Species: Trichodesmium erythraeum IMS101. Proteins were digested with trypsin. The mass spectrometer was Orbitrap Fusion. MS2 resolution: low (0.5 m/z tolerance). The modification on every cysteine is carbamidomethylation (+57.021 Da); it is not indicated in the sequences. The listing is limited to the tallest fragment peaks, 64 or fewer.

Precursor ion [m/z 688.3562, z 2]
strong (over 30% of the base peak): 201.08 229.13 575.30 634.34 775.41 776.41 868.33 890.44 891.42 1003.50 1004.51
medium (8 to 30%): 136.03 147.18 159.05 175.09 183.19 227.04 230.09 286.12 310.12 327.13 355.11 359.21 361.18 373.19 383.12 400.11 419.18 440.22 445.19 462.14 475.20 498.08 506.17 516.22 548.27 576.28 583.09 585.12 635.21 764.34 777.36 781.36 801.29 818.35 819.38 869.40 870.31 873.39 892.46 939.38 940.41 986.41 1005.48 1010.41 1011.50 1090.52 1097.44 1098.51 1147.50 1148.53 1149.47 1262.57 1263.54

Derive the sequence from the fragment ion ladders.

The precursor m/z of 688.3562 at charge 2+ translates to a neutral mass of 1374.698 Da.

For the y series, read from the C-terminus and start from water plus a proton (19.018):
y1 175.09: +156.07 = R
y 361.18: +186.09 = a gap consistent with W, or A + D, or E + G, or S + V
y 462.14: +100.96 = T
y 575.30: +113.16 = L/I
y 775.41: +200.11 = a gap consistent with A + E, or L/I + S, or T + V
y 890.44: +115.03 = D
y 1003.50: +113.06 = L/I
y 1090.52: +87.02 = S
y 1147.50: +56.98 = G
y 1262.57: +115.07 = D
The last y ion falls 113.14 short of MH+, which corresponds to L/I

Beginning at a proton (1.007), read the b ions from the N-terminus:
b2 229.13: +228.12 = a gap consistent with D + L/I, or E + V, or M + P, or N + N
b3 286.12: +56.99 = G
b4 373.19: +87.07 = S
b 801.29: +428.10 = an unassigned stretch

Partial sequence: LDGSLD<gap 200.11>LT<gap 186.09>R. L is written for L/I.

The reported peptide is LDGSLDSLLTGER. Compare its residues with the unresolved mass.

200.11: SL, 200.116 by calculation
186.09: GE, 186.064 by calculation
Peptide mass: 1374.699 Da (calculated).

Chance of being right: 99%
Assignments: 175.09 y1; 201.08 a2; 229.13 b2; 286.12 b3; 355.11 b4-H2O; 361.18 y3; 373.19 b4; 445.19 y4-NH3; 462.14 y4; 575.30 y5; 775.41 y7; 801.29 b8; 873.39 y8-NH3; 890.44 y8; 891.42 y8 isotope; 1003.50 y9; 1090.52 y10; 1147.50 y11; 1262.57 y12